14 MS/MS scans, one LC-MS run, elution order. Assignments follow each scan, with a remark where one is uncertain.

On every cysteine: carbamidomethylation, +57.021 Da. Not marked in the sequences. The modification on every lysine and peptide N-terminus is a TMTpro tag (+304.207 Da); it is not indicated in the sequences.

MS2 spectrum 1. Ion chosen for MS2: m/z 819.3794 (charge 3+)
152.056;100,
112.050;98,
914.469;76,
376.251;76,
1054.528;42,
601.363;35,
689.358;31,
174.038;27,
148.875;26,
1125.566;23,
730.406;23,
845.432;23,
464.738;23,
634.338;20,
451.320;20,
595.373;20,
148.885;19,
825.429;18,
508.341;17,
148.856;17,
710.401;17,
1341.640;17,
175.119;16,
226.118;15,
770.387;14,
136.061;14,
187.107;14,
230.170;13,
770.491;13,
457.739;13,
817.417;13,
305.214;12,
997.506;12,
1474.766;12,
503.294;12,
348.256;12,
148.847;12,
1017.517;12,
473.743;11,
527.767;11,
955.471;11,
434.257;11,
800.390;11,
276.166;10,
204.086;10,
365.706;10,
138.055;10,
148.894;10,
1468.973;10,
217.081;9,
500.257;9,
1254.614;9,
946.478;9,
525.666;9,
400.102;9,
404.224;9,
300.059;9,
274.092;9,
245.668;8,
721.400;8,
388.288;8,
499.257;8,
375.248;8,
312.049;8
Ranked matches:
* APQEDTASEAGT[+79.9663]PQGEVQTR, 99%
Modified residues: phosphorylation on T12; Bonds covered: 13 of 19; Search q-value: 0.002; Measured neutral mass: 2455.116 Da
Annotation:
mz,ion
175.119,y1
217.081,DT internal
226.118,PQ internal
276.166,y2
305.214,intact tag
348.256,a1
376.251,b1
404.224,y3
457.739,y8(2+)
499.257,y9-98(2+)
503.294,y4
527.767,y10-98(2+)
601.363,b3
689.358,y6
730.406,b4
800.390,y7-17
817.417,y7
845.432,b5
914.469,y8
946.478,b6
997.506,y9-98
1017.517,b7
1054.528,y10-98
1125.566,y11-98
1254.614,y12-98
1341.640,y13-98

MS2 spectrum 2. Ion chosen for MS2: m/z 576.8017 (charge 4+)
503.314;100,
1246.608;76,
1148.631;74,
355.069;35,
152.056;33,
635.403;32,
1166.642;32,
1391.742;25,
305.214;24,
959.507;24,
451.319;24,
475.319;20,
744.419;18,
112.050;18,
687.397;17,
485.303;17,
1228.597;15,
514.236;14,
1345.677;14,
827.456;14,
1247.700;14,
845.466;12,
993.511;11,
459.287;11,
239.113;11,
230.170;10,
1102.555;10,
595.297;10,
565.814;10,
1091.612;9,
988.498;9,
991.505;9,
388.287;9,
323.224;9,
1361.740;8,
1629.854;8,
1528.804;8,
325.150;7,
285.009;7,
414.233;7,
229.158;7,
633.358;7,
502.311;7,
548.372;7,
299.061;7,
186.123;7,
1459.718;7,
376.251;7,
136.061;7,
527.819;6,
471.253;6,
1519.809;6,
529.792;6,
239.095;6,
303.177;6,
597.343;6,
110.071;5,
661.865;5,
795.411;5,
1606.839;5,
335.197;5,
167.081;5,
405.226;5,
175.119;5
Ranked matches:
* PTPSGTNVGSSGRS[+79.9663]PSK, 80%
* PTPSGTNVGSS[+79.9663]GRSPSK, 10%
The doubt is over which residue is modified.
Measured neutral mass: 2303.178 Da
Annotation (best match):
mz,ion
305.214,intact tag
451.319,y1
475.319,a2
485.303,b2-18
503.314,b2
595.297,y8(2+)
635.403,y3
687.397,b4
744.419,b5
827.456,b6-18
845.466,b6
959.507,b7
1091.612,y8-98
1102.555,y7
1148.631,y9-98
1228.597,y9-18
1246.608,y9
1247.700,y10-98
1345.677,y10
1361.740,y11-98
1459.718,y11
1519.809,y13-98
1606.839,y14-98

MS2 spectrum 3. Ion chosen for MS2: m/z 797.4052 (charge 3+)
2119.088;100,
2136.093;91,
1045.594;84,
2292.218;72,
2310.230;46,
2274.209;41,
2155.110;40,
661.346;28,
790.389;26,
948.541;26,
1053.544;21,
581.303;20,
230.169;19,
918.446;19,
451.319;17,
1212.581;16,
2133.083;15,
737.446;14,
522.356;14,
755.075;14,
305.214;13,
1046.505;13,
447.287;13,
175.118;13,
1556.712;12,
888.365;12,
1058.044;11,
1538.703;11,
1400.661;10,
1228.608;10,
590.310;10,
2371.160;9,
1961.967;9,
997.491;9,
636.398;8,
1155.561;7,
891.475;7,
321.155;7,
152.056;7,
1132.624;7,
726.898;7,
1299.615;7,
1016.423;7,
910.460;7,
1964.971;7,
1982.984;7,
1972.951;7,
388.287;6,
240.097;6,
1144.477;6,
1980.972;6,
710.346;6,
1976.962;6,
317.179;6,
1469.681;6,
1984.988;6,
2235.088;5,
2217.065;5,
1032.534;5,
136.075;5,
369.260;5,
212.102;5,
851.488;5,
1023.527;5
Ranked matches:
* SES[+79.9663]AEQQISPPNTNAK picked at isotope +1, 85%
* S[+79.9663]ESAEQQISPPNTNAK picked at isotope +1, 10%
The doubt is over which residue is modified.
Modified residues: phosphorylation on S3; Bonds covered: 11 of 15; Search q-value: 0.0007; Measured neutral mass: 2389.194 Da (M+1 peak)
Annotation (best match):
mz,ion
305.214,intact tag
451.319,y1
522.356,y2
590.310,b3-98
636.398,y3
661.346,b4-98
737.446,y4
790.389,b5-98
851.488,y5
888.365,b5
918.446,b6-98
948.541,y6
1016.423,b6
1045.594,y7
1046.505,b7-98
1132.624,y8
1144.477,b7
1538.703,b11

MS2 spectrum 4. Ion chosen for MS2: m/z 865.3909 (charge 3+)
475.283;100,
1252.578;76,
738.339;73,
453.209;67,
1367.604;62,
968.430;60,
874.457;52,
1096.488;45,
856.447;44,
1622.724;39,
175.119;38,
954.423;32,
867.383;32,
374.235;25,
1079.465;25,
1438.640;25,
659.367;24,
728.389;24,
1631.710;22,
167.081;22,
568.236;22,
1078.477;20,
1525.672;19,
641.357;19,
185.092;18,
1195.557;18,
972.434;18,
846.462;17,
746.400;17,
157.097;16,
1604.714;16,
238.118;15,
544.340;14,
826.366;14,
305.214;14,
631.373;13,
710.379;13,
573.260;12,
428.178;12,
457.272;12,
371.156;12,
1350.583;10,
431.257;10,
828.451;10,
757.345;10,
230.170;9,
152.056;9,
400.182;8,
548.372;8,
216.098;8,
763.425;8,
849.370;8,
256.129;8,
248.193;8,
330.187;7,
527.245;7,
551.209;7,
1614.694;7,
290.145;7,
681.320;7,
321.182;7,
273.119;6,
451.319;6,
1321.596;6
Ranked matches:
* S[+79.9663]TPSSQPSAN[+0.9840]GVQTEGLDYDR, 90%
Modified residues: phosphorylation on S1 and deamidation on N10; Bonds covered: 17 of 20; Measured neutral mass: 2593.151 Da
Annotation:
mz,ion
157.097,GV internal
167.081,PS-18 internal
175.119,y1
185.092,PS internal
216.098,SQ internal
238.118,PSA-18 internal
256.129,PSA internal
273.119,y2-17
290.145,y2
305.214,intact tag
371.156,PSAN[+0.9840] internal
400.182,PSSQ internal
428.178,PSAN[+0.9840]G internal
453.209,y3
475.283,b2-98
527.245,PSAN[+0.9840]GV internal
551.209,y4-17
568.236,y4
573.260,b2
659.367,b4-98
681.320,y5
738.339,y6
746.400,b5-98
757.345,b4
826.366,b5-18
849.370,y7-18
867.383,y7
874.457,b6-98
954.423,b6-18
968.430,y8
972.434,b6
1078.477,y9-18
1079.465,y9-17
1096.488,y9
1195.557,y10
1252.578,y11
1350.583,y12-17
1367.604,y12
1438.640,y13
1525.672,y14
1604.714,y15-18
1622.724,y15

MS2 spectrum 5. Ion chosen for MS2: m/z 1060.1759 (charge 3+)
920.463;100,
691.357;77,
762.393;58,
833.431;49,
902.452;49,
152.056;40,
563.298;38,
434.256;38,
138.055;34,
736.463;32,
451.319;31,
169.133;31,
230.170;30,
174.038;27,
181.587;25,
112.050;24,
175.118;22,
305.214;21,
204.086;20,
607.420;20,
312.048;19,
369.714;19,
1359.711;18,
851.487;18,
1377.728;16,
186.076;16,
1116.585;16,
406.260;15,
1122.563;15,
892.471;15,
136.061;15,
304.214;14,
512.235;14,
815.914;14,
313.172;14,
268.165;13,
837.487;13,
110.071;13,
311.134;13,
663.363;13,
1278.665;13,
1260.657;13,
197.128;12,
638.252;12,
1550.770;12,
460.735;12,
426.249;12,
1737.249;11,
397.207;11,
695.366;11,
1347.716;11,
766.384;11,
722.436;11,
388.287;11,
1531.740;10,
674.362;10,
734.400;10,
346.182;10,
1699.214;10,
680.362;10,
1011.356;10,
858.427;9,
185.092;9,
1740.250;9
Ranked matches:
* EEQAASPVAEDVGDVGVSS[+79.9663]DDEKR picked at isotope +1, 50%
* EEQAASPVAEDVGDVGVS[+79.9663]SDDEKR picked at isotope +1, 45%
The doubt is over which residue is modified.
Measured neutral mass: 3177.506 Da (M+1 peak)
Annotation (best match):
mz,ion
169.133,PV-28 internal
175.118,y1
185.092,SP internal
197.128,PV internal
268.165,PVA internal
304.214,y2(2+)
305.214,intact tag
397.207,PVAE internal
406.260,a1
426.249,y4(2+)
434.256,b1
512.235,PVAED internal
563.298,b2
607.420,y2
663.363,a3
691.357,b3
734.400,a4
736.463,y3
762.393,b4
833.431,b5
851.487,y4
892.471,a6
902.452,b6-18
920.463,b6
1116.585,b8
1122.563,y7-98
1278.665,y9-98
1377.728,y10-98

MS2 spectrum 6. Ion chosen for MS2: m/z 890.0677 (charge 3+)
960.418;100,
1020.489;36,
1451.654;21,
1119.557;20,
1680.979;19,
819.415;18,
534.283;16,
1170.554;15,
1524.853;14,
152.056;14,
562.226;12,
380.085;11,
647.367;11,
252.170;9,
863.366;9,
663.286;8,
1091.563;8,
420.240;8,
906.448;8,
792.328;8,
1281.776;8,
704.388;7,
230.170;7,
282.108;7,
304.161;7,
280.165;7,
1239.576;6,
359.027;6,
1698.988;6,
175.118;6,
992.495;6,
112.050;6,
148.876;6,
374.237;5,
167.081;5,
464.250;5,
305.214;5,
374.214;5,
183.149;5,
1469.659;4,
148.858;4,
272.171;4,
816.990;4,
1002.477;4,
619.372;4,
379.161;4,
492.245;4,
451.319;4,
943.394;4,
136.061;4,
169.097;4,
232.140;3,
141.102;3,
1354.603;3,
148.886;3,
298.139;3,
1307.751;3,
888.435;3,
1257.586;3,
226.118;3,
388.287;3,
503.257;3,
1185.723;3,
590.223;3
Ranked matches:
* DNLGN[+0.9840]S[+79.9663]NVPDSPIPAECEAAGR, 90%
Modified residues: deamidation on N5 and phosphorylation on S6; Bonds covered: 16 of 21; Measured neutral mass: 2667.181 Da
Annotation:
mz,ion
141.102,PA-28 internal
169.097,PA internal
175.118,y1
232.140,y2
298.139,PAE internal
305.214,intact tag
374.214,y4
420.240,b1
503.257,y5
534.283,b2
619.372,a3
647.367,b3
663.286,y6
704.388,b4
792.328,y7
819.415,b5
863.366,y8
888.435,b6-98
943.394,y9-17
960.418,y9
1002.477,b7-98
1170.554,y11
1239.576,y12-18
1257.586,y12
1354.603,y13-18
1451.654,y14-18
1469.659,y14

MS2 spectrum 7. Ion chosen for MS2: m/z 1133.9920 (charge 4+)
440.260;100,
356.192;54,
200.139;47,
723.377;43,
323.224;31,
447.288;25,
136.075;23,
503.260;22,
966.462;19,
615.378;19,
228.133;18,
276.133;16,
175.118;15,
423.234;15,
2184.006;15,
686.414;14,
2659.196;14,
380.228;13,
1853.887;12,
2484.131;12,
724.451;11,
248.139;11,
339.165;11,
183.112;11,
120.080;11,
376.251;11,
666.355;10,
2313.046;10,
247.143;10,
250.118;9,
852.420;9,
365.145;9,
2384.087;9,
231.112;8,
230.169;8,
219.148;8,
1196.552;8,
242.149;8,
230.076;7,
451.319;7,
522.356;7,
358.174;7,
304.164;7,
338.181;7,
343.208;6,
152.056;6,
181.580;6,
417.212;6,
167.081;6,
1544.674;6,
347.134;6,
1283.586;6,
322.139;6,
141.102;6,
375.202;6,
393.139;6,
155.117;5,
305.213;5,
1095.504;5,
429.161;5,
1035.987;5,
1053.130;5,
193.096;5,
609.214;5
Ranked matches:
* NLQFVGVN[+0.9840]GGY[+79.9663]ESPSEDSSTAENSEHESTENEGPEPPAR, 55%
* N[+0.9840]LQFVGVNGGY[+79.9663]ESPSEDSSTAENSEHESTENEGPEPPAR, 10%
* NLQFVGVNGGYES[+79.9663]PSEDSSTAENSEHESTENEGPEPPAR picked at isotope +1, 5%
* none of these, 30%
Measured neutral mass: 4531.939 Da
Annotation (best match):
mz,ion
120.080,imm(F)
136.075,imm(Y)
175.118,y1
230.076,N[+0.9840]GG internal
304.164,FVG internal
305.213,intact tag
343.208,y3
375.202,QFV internal
423.234,y4-17
429.161,PSED internal
440.260,y4
666.355,y6
723.377,y7
852.420,y8
966.462,y9
1095.504,y10
1196.552,y11
1283.586,y12

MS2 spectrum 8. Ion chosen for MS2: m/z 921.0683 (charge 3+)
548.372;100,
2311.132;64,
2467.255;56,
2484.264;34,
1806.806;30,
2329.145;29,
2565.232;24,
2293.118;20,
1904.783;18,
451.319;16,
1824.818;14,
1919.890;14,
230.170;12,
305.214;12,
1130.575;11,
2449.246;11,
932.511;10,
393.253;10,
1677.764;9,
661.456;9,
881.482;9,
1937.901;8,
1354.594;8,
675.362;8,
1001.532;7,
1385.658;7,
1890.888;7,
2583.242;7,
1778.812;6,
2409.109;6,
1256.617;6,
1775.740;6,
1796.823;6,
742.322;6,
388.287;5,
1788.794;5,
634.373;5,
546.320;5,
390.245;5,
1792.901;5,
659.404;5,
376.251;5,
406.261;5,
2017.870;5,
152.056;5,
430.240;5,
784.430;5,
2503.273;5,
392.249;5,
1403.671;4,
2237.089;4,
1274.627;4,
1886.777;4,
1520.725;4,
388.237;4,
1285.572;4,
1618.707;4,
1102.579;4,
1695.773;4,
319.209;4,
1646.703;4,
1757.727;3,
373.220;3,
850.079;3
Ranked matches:
* TAS[+79.9663]ETRS[+79.9663]EGSEY[+79.9663]EEIPK, 40%
* TAS[+79.9663]ETRS[+79.9663]EGS[+79.9663]EYEEIPK, 30%
* TAS[+79.9663]ETRSEGS[+79.9663]EY[+79.9663]EEIPK, 10%
* none of these, 20%
The doubt is over which residue is modified.
Measured neutral mass: 2760.183 Da
Annotation (best match):
mz,ion
305.214,intact tag
406.261,b1
451.319,y1
546.320,b3-98
548.372,y2
661.456,y3
675.362,b4-98
932.511,b6-98
1285.572,b9-98
1890.888,y13-98

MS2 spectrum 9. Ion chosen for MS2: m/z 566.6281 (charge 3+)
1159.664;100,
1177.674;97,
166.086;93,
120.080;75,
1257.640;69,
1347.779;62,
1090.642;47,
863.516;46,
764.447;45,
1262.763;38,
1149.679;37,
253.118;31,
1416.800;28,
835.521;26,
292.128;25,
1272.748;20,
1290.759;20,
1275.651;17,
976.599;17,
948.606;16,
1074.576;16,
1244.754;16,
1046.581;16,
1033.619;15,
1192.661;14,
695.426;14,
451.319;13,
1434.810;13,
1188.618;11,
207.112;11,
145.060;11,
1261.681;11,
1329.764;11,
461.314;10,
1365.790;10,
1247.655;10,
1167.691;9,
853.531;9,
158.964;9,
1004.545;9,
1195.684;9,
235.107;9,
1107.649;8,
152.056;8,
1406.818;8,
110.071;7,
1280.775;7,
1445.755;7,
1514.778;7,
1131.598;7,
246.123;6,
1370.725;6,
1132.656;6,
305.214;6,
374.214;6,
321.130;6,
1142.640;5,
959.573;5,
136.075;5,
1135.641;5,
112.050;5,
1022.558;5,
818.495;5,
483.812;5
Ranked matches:
* RPHS[+79.9663]VIGGSLGSF, 99%
Modified residues: phosphorylation on S4; Bonds covered: 8 of 12; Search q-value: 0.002; Measured neutral mass: 1696.862 Da
Annotation:
mz,ion
110.071,imm(H)
120.080,imm(F)
145.060,GS internal
166.086,y1
235.107,y2-18
253.118,y2
292.128,y3-18
305.214,intact tag
461.314,b1
695.426,b3
764.447,b4-98
863.516,b5-98
976.599,b6-98
1033.619,b7-98
1046.581,a6
1074.576,b6
1090.642,b8-98
1131.598,b7
1177.674,b9-98
1188.618,b8
1247.655,a9
1257.640,b9-18
1275.651,b9
1290.759,b10-98
1347.779,b11-98
1370.725,b10-18
1434.810,b12-98
1445.755,b11
1514.778,b12-18

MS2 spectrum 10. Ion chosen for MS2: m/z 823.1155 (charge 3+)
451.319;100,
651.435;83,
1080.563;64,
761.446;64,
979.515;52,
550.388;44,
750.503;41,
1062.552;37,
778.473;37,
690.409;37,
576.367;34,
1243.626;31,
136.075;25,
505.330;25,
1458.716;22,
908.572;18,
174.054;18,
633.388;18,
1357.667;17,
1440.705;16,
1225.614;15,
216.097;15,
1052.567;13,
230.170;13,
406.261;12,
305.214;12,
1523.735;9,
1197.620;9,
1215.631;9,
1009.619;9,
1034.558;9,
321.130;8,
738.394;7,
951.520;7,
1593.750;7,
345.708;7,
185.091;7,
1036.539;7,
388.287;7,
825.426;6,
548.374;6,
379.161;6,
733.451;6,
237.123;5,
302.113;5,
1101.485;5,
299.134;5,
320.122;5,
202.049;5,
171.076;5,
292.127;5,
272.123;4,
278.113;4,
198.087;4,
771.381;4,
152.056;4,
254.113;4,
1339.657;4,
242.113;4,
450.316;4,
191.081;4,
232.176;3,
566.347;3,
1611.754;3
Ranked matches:
* TVAGGAW[+31.9898]TYNTTSAVTVK, 90%
Modified residues: dioxidation on W7; Bonds covered: 16 of 17; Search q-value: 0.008; Measured neutral mass: 2466.325 Da
Annotation:
mz,ion
136.075,imm(Y)
198.087,NT-18 internal
216.097,NT internal
278.113,YN internal
292.127,W[+31.9898]T-28 internal
302.113,W[+31.9898]T-18 internal
305.214,intact tag
320.122,W[+31.9898]T internal
379.161,TYN internal
406.261,b1
451.319,y1
505.330,b2
548.374,a3
550.388,y2
576.367,b3
633.388,b4
651.435,y3
690.409,b5
733.451,a6
750.503,y4
761.446,b6
908.572,y6
951.520,a7
979.515,b7
1009.619,y7
1052.567,a8
1062.552,b8-18
1080.563,b8
1215.631,a9
1225.614,b9-18
1243.626,b9
1339.657,b10-18
1357.667,b10
1440.705,b11-18
1458.716,b11

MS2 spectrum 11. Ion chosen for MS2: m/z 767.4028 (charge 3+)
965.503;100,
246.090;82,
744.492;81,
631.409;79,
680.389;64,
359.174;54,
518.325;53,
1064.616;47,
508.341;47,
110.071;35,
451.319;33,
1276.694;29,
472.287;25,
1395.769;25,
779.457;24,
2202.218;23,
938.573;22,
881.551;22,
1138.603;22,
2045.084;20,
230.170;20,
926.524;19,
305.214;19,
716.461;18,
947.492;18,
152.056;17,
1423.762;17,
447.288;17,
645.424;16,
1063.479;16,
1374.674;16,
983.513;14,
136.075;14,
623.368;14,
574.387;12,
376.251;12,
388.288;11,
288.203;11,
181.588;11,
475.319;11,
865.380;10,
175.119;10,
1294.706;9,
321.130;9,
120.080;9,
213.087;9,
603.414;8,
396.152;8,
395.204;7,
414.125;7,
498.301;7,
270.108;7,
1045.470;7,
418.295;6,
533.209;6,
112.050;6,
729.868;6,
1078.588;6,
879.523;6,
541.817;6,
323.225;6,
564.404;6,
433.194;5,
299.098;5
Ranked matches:
* AAAILHGGS[+79.9663]PDFVGN[+0.9840]GK, 90%
Modified residues: phosphorylation on S9 and deamidation on N15; Bonds covered: 15 of 16; Measured neutral mass: 2299.187 Da
Annotation:
mz,ion
110.071,imm(H)
120.080,imm(F)
213.087,PD internal
305.214,intact tag
376.251,b1
447.288,b2
451.319,y1
498.301,b8(2+)
508.341,y2
518.325,b3
603.414,a4
623.368,y3
631.409,b4
680.389,y4
729.868,y12-98(2+)
744.492,b5
779.457,y5
881.551,b6
926.524,y6
938.573,b7
1064.616,b9-98
1138.603,y8
1276.694,b11-98
1374.674,b11
1423.762,b12-98

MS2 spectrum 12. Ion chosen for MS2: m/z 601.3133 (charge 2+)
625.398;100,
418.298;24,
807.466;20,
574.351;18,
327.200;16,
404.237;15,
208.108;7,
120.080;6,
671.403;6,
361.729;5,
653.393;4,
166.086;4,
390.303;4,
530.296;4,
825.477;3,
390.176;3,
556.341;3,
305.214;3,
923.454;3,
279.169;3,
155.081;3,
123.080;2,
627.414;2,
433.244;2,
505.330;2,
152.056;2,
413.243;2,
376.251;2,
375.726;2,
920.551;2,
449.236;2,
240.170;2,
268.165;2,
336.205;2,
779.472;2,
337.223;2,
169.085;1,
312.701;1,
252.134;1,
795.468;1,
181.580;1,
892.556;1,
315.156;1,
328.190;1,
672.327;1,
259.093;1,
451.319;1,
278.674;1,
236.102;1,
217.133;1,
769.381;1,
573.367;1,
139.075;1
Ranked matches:
* LSS[+79.9663]PPGLF, 98%
Modified residues: phosphorylation on S3; Bonds covered: 6 of 7; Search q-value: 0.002; Measured neutral mass: 1200.612 Da
Annotation:
mz,ion
120.080,imm(F)
166.086,y1
252.134,PPG internal
268.165,PGL internal
279.169,y2
305.214,intact tag
390.303,a1
418.298,b1
433.244,y4
505.330,b2
530.296,y5
574.351,b3-98
671.403,b4-98
672.327,b3
769.381,b4
825.477,b6-98
923.454,b6

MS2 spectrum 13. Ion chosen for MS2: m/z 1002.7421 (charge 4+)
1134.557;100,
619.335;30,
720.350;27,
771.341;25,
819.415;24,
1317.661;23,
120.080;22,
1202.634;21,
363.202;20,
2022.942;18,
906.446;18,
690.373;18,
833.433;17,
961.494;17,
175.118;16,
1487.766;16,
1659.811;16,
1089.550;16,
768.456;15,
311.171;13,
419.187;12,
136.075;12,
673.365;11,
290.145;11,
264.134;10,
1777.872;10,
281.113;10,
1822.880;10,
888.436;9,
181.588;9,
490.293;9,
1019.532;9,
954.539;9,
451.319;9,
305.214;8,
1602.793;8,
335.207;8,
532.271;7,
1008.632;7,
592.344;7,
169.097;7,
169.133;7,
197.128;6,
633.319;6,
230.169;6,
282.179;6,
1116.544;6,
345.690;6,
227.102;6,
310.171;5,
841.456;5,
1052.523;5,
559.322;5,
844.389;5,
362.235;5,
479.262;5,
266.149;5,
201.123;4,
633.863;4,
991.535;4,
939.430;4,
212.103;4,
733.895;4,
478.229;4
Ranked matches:
* GQEAESLDPPSVPVNPALY[+79.9663]GN[+0.9840]GLDLQQLSTIEDR, 90%
Modified residues: phosphorylation on Y19 and deamidation on N21; Bonds covered: 22 of 33; Measured neutral mass: 4006.939 Da
Annotation:
mz,ion
136.075,imm(Y)
169.097,PA internal
169.133,VP-28 internal
175.118,y1
197.128,VP internal
201.123,SL internal
212.103,NP internal
282.179,PAL internal
290.145,y2
305.214,intact tag
311.171,PVN internal
362.235,b1
419.187,y3
479.262,PVNPA internal
490.293,b2
532.271,y4
592.344,PVNPAL internal
619.335,b3
633.319,y5
690.373,b4
720.350,y6
819.415,b5
833.433,y7
888.436,b6-18
906.446,b6
961.494,y8
991.535,a7
1019.532,b7
1089.550,y9
1116.544,b8-18
1134.557,b8
1202.634,y10
1317.661,y11
1487.766,y13
1602.793,y14
1659.811,y15

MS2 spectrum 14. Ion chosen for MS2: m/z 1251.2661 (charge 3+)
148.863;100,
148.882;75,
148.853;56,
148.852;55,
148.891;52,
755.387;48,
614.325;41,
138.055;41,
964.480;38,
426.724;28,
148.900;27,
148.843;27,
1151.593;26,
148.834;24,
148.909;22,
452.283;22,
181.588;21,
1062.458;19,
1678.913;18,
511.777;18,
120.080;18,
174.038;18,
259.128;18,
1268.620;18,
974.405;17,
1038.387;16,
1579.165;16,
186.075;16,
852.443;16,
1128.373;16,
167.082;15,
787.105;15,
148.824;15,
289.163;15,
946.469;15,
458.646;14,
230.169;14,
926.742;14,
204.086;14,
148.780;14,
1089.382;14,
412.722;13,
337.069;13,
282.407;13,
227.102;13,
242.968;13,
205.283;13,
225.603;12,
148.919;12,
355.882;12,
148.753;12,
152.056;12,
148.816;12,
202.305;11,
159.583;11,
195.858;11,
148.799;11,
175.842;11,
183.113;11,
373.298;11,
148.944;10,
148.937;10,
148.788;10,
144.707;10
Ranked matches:
* FTSDPIGEVLVNSGNLSSSVIST[+79.9663]PPSS[+79.9663]PEVNR picked at isotope +1, 25%
* FTSDPIGEVLVNSGNLSSSVIS[+79.9663]TPPSS[+79.9663]PEVNR picked at isotope +1, 10%
* none of these, 65%
The doubt is over which residue is modified.
Measured neutral mass: 3750.776 Da (M+1 peak)
Annotation (best match):
mz,ion
120.080,imm(F)
289.163,y2
452.283,b1
614.325,y5
755.387,b4
852.443,b5
964.480,y9-98
1062.458,y9
1151.593,b8

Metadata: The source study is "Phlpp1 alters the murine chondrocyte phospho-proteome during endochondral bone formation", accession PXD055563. The origin of the sample is Mus musculus. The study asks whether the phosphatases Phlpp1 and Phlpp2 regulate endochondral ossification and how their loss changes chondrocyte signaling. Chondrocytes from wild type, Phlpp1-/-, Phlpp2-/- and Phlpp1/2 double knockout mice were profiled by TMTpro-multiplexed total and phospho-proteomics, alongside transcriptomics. Recorded for this sample: material: chondrocytes; extract: phosphopeptide enriched (Fe-NTA); fraction: 01. The protease here was trypsin. Instrument: Orbitrap Fusion Lumos.